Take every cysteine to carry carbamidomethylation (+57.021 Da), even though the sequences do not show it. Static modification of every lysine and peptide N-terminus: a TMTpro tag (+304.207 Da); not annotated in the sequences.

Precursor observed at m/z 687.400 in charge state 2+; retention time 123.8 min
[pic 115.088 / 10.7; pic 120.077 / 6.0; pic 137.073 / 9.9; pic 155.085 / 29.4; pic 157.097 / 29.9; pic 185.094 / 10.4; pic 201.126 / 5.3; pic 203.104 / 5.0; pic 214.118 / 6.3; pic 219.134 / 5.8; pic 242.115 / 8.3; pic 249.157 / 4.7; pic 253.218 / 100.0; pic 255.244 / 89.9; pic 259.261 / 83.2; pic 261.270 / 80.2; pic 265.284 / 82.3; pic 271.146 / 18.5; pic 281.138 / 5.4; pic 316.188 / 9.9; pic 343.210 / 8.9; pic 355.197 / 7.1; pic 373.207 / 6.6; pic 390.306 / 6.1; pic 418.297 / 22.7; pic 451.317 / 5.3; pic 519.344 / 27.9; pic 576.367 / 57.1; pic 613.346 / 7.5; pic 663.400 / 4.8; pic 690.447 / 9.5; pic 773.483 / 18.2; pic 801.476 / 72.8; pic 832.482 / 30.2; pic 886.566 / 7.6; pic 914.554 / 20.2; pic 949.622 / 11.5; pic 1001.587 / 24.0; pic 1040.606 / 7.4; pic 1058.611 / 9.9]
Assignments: 219.134 y_2 +SL | 316.188 y_3 +P | 373.207 y_4 +G | 418.297 b_1 +L | 519.344 b_2 +T | 576.367 b_3 +G | 801.476 b_5 +PQ | 914.554 b_6 +I | 1001.587 b_7 +S | 1058.611 b_8 +G | 201.126 y_2-H2O | 355.197 y_4-H2O | 1040.606 b_8-H2O | 390.306 a_1 | 773.483 a_5 | 886.566 a_6 | 242.115 internal SGP
Putative peptide: LTGPQISGPSL
Conf.: very strong
Other contenders: none in contention
Molecular formula: C55[13C]7H105N13[15N]2O19
Share of listed intensity explained: 33%
Neutral mass: 1372.785 Da

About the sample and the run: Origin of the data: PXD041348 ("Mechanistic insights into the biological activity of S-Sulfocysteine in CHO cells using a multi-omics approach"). This sample is of Cricetulus griseus origin. Experimental condition: run type: fraction series; strain: CHO-K1 GS; material: cells; extract: tryptic peptides, high pH reversed-phase fraction; fraction: fraction 3. The proteins had been digested by trypsin. Spectra were acquired on timsTOF Pro.